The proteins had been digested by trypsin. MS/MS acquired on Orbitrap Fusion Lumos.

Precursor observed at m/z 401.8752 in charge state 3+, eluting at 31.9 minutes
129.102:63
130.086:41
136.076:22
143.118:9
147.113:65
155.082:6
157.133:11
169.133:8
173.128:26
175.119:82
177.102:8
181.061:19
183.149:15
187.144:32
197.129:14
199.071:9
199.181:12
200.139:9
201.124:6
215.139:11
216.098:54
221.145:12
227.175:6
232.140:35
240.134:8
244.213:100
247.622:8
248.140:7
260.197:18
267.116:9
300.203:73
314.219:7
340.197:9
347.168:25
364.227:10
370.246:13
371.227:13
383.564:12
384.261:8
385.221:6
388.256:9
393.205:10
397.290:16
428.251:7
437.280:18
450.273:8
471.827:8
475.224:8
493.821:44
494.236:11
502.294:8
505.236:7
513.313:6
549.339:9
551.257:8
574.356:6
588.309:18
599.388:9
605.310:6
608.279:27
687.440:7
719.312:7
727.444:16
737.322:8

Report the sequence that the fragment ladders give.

Precursor record: m/z 401.8752 | charge 3+ | neutral mass 1202.604 Da.

y series, C-terminal end first, starting from the mass of water plus a proton (19.018):
y1 175.119: +156.101 = R
y2 232.140: +57.021 = G
y3 347.168: +115.028 = D
y4 494.236: +147.068 = F
y5 551.257: +57.021 = G
y6 608.279: +57.022 = G
y7 737.322: +129.043 = E
Last y ion to MH+: 466.29 = a gap, left open

Together the steps give [466.29 Da]EGGFDGR, with each open stretch written as its mass.

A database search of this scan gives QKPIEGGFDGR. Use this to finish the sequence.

The gap of 466.29 is QKPI, calculated 466.290.
Whole peptide: calculated 1202.604 Da, measured 1202.604.

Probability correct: 99%
Fragment assignments:
  175.12 y1
  232.14 y2
  240.13 b2-NH3
  247.62 y4++
  347.17 y3
  450.27 b4-NH3
  494.24 y4
  551.26 y5
  608.28 y6
  719.31 y7-H2O
  737.32 y7